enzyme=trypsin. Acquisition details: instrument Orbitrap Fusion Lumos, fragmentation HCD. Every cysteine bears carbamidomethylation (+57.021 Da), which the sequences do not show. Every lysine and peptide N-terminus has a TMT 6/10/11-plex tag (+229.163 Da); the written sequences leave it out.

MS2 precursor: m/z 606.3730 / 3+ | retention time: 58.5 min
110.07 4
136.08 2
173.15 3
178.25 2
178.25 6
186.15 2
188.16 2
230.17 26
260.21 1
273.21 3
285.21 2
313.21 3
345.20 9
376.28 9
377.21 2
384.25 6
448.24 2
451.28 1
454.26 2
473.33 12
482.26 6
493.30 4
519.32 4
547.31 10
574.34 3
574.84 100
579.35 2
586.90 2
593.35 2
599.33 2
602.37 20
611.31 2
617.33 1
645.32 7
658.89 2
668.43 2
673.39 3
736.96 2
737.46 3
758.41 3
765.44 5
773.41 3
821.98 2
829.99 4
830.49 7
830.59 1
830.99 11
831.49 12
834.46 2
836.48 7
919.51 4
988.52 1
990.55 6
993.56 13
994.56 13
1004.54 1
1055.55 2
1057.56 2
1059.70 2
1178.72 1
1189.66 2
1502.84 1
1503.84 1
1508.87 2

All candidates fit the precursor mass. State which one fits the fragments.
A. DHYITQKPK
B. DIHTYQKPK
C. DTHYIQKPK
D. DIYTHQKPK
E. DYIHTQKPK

A; DHYITQKPK. The b and y ions that match come to 11 for A, 5 for B, 5 for C, 5 for D and 7 for E.

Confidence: near certain, 99%
Fragment annotation: immonium H at 110.07; immonium Y at 136.08; cleaved tag at 230.17; b1 at 345.20; y1 at 376.28; a2 at 454.26; y2 at 473.33; b2 at 482.26; y6^2 at 586.90; a3 at 617.33; b3 at 645.32; y7^2 at 668.43; y8^2 at 736.96; b4 at 758.41; y3 at 830.59; y5 at 1059.70